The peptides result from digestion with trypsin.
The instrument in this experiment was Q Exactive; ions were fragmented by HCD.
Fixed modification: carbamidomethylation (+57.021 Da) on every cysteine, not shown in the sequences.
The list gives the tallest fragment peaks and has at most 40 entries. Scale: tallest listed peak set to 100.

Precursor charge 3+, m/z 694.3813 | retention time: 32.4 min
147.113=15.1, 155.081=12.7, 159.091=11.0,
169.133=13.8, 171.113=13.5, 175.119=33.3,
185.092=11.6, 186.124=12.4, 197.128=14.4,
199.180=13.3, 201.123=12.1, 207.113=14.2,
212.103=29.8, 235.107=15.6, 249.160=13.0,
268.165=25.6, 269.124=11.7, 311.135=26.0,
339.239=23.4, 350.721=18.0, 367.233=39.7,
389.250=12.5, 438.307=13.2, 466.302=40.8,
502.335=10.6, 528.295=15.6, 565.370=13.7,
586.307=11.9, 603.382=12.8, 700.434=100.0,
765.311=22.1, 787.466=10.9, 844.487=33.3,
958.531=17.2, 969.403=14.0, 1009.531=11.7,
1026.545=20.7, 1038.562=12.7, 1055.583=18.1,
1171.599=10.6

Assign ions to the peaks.
mz,ion
700.434,y6
466.302,b5
367.233,b4
844.487,y8
175.119,y1
212.103,int. PN
268.165,int. PGL
339.239,a4
1026.545,b11
1055.583,y10
350.721,y6^2
958.531,y9
528.295,y10^2
197.128,b2
169.133,a2
565.370,b6
171.113,int. GL
438.307,a5
603.382,y5
155.081,int. PG
1038.562,y10-17
389.250,y3
186.124,y3-18^2
269.124,int. PNG
185.092,int. SP
787.466,y7
502.335,y4

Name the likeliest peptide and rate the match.
1. VPGLVVSSTADPNGSPTITLR	99%

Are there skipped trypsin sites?
No missed cleavages.

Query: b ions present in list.
b2, b4, b5, b6 and b11.

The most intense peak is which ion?
The ion y6 accounts for m/z 700.434: the last 6 residues (PTITLR), charge 1+.